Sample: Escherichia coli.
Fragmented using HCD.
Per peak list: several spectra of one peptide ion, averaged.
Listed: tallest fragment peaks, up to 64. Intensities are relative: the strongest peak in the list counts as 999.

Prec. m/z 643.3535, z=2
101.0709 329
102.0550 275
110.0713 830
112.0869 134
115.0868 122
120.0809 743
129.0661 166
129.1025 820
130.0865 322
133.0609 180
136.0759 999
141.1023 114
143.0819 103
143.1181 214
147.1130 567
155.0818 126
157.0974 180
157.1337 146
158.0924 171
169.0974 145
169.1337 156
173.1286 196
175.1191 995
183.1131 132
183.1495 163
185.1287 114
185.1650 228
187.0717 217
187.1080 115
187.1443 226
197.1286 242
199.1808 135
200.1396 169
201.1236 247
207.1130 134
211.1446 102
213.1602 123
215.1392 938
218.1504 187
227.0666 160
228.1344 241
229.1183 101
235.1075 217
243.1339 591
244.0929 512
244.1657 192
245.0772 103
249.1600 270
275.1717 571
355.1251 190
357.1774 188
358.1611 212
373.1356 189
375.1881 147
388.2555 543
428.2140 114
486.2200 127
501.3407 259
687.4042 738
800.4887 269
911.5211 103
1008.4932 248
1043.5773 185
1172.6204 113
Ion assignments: [(147.1130, "y1"), (218.1504, "y2"), (275.1717, "y3"), (388.2555, "y4"), (501.3407, "y5"), (687.4042, "y7"), (800.4887, "y8"), (1043.5773, "y10"), (1172.6204, "y11"), (243.1339, "b2"), (358.1611, "b3"), (486.2200, "b4"), (129.1025, "y1-18"), (130.0865, "y1-17"), (200.1396, "y2-18"), (201.1236, "y2-17"), (911.5211, "y9-17"), (215.1392, "a2"), (355.1251, "internal EDQ-18"), (357.1774, "internal DQI"), (373.1356, "internal EDQ"), (428.2140, "internal QIGE"), (101.0709, "Q immonium"), (102.0550, "E immonium")]
ID: IEDQIGEILGAK (0.99)
Share of listed intensity explained: 46% | Bond coverage: 10 of 11 | Protein match: Ethanolamine ammonia-lyase small subunit (eutC, P19636) | Position in protein: 209-220 | Species: Escherichia coli